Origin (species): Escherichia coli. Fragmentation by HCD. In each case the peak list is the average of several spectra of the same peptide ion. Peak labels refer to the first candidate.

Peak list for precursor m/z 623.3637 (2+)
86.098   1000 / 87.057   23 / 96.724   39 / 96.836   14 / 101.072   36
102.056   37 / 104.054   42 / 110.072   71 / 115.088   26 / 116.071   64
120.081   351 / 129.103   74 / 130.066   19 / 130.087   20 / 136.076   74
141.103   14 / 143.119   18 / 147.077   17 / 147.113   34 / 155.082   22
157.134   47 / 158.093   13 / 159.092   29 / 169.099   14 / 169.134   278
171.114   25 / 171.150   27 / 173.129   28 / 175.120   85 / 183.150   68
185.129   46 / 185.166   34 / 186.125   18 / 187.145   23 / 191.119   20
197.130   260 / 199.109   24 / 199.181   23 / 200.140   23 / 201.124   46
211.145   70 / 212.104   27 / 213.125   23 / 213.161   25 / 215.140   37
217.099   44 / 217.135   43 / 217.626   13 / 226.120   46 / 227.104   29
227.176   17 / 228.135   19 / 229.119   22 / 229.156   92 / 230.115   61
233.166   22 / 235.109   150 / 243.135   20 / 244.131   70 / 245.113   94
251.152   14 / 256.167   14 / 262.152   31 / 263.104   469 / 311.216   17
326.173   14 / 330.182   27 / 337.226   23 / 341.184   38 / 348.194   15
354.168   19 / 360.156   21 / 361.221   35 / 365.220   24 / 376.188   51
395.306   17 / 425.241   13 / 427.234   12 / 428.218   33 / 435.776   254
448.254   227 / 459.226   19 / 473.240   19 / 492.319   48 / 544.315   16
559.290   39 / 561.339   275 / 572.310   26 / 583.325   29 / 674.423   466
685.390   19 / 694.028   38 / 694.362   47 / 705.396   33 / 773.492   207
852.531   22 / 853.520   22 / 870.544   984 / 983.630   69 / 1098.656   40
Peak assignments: 175.12 y_1, 262.15 y_2, 361.22 y_3, 448.25 y_4, 561.34 y_5, 674.42 y_6, 773.49 y_7, 870.54 y_8, 435.78 y_8 2+, 983.63 y_9, 492.32 y_9 2+, 1098.66 y_10, 263.10 b_2, 376.19 b_3, 473.24 b_4, 572.31 b_5, 685.39 b_6, 158.09 y_1-NH3, 544.32 y_5-NH3, 852.53 y_8-H2O, 853.52 y_8-NH3, 235.11 a_2, 348.19 a_3, 169.13 internal PV-CO, 173.13 internal LS-CO, 183.15 internal LP-CO, 185.17 internal VL-CO, 197.13 internal PV, 199.18 internal LL-CO, 201.12 internal LS, 211.15 internal LP, 213.16 internal VL, 227.18 internal LL, 229.12 internal DL, 326.17 internal DLP, 425.24 internal DLPV, 86.10 imm L/I, 120.08 imm F
Leading candidate: FDLPVLLSVSR (prob. 0.99)
Molecular formula: C58H96N14O16
Theoretical neutral mass: 1244.7129 Da
Backbone bonds with an ion: 10 of 10